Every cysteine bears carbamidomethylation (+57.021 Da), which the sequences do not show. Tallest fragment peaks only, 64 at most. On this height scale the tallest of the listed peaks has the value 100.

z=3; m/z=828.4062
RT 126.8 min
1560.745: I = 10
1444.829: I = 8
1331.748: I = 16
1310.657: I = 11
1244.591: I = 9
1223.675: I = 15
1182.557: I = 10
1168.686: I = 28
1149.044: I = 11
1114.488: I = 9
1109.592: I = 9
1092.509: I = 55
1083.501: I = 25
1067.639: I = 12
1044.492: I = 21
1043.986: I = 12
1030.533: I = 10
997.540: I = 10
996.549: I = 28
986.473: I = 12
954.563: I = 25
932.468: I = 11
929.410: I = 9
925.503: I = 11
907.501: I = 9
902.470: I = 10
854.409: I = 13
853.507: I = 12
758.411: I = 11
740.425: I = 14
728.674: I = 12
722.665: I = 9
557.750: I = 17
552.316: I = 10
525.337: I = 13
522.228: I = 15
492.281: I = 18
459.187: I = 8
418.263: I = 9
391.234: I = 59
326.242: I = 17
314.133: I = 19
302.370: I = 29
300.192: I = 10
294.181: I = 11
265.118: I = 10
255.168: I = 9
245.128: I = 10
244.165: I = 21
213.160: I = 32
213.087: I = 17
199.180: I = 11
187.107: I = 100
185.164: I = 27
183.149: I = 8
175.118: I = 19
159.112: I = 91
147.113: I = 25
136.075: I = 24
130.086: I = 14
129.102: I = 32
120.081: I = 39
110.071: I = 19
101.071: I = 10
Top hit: SVLPDTYFSYKVDEEFATPFK (99%)
Modifications: none
Precursor mass error: +1.0 ppm
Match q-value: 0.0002
From protein: 480-kDa ankyrinG (Ank3, W6PPR4)
Species: Mus musculus
Observed mass: 2482.197 Da
Assigned peaks:
120.081	Imm-F
129.102	y1-H2O
130.086	y1-NH3
136.075	Imm-Y
147.113	y1
159.112	a2
187.107	b2
213.087	int(PD)
245.128	int(PF)
265.118	int(TY)
294.181	y2
300.192	b3
314.133	int(PDT)
391.234	y3
492.281	y4
728.674	y18^3
854.409	y14^2
986.473	y16^2
1043.986	y17^2
1044.492	y17^2+i
1083.501	y9
1092.509	y18^2
1149.044	y19^2
1182.557	y10
1310.657	y11
1560.745	y13
Probable second peptide in the scan: VILYTITLTNPLAPK (2+, m/z 829.00): b2 213.160, y2 244.165, b3 326.242, y5 525.337, y7 740.425, y8 853.507, y9 954.563, y10 1067.639, y11 1168.686, y12 1331.748, y13 1444.829

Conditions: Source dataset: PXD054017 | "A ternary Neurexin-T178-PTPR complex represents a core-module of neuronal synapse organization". Organisms in this study: Mus musculus and Rattus norvegicus. The protease here was trypsin. Fragmentation = HCD.